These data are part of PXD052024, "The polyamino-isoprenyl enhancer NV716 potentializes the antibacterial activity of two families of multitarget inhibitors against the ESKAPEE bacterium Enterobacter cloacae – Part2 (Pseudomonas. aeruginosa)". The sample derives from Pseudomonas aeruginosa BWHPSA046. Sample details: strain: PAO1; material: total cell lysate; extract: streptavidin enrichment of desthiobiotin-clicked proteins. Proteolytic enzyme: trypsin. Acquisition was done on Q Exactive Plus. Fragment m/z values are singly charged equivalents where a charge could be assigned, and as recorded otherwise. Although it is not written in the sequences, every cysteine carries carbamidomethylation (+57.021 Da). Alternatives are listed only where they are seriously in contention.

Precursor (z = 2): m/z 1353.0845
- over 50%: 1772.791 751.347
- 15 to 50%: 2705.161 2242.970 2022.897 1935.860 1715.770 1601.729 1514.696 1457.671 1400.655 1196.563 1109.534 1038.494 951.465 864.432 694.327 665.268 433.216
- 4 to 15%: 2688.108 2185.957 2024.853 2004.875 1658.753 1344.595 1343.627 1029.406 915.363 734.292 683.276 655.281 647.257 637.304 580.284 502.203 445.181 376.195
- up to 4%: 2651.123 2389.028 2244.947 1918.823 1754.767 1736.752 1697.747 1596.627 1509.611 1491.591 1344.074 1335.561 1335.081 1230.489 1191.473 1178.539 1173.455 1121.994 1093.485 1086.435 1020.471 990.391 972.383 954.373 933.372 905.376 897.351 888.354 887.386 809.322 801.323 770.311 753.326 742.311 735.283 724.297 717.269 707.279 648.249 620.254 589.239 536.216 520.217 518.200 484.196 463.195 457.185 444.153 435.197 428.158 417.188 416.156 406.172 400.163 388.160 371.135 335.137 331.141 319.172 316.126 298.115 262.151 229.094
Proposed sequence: GGGGSFGYSYGGGSGGGFSASSLGGGFGGGSR - very high, 99%
Modifications: none
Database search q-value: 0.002
Protein: Keratin, type I cytoskeletal 9 (KRT9, P35527)
Residues the ladder does not order: S31-R32
Peaks accounted for:
b4: 229.094
y2: 262.151
b5-H2O: 298.115
b5: 316.126
y3: 319.172
internal-YGGG: 335.137
y4: 376.195
y5: 433.216
a6: 435.197
b6-H2O: 445.181
b6: 463.195
b7-H2O: 502.203
b7: 520.217
y6: 580.284
y7: 637.304
a8: 655.281
b8-H2O: 665.268
b8: 683.276
y8: 694.327
a9: 742.311
y9: 751.347
b9: 770.311
y10: 864.432
a10: 905.376
b10-H2O: 915.363
b10: 933.372
y11: 951.465
b11-H2O: 972.383
b11: 990.391
b12-H2O: 1029.406
y12: 1038.494
b13-H2O: 1086.435
y25^2: 1093.485
y13: 1109.534
y26^2: 1121.994
b14-H2O: 1173.455
b14: 1191.473
y14: 1196.563
b15-H2O: 1230.489
y15: 1343.627
p-H2O^2: 1344.074
y16: 1400.655
y17: 1457.671
b18-H2O: 1491.591
b18: 1509.611
y18: 1514.696
b19: 1596.627
y19: 1601.729
y20: 1658.753
y21-H2O: 1697.747
y21: 1715.770
y22-H2O: 1754.767
y22: 1772.791
y23-NH3: 1918.823
y23: 1935.860
y24-H2O: 2004.875
y24: 2022.897
y25: 2185.957
y26: 2242.970
p: 2705.161